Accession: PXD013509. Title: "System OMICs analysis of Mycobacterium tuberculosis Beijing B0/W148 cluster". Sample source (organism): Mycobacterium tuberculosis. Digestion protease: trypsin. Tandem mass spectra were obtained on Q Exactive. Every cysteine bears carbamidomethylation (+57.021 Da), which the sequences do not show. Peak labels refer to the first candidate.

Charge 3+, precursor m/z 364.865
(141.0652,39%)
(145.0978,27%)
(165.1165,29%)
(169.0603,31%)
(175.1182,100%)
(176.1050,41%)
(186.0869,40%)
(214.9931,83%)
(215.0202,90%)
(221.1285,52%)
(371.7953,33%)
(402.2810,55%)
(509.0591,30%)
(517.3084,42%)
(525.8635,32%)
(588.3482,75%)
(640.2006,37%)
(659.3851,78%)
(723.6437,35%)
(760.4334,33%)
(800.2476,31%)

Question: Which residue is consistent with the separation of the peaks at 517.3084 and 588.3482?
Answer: That is a gap of 71.0398, so it matches alanine (A) (residue mass 71.0371).

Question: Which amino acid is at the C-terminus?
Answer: Residue: arginine (R).

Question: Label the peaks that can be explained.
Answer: y1 at 175.1182, y6 at 659.3851, y5 at 588.3482, y3 at 402.2810, y4 at 517.3084, b2 at 186.0869, y7 at 760.4334, b2-NH3 at 169.0603

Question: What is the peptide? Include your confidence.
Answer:
- ANFTAADVKR | 99%

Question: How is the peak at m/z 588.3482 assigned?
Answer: m/z 588.3482 is y5: the last 5 residues (ADVKR), charge 1+.

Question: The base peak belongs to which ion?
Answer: The identity of the m/z 175.1182 peak is y1: the last residue (R), charge 1+.

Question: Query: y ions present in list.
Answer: y1, y3, y4, y5, y6 and y7.

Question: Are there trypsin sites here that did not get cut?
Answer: The chain stayed uncut after K9, which makes 1.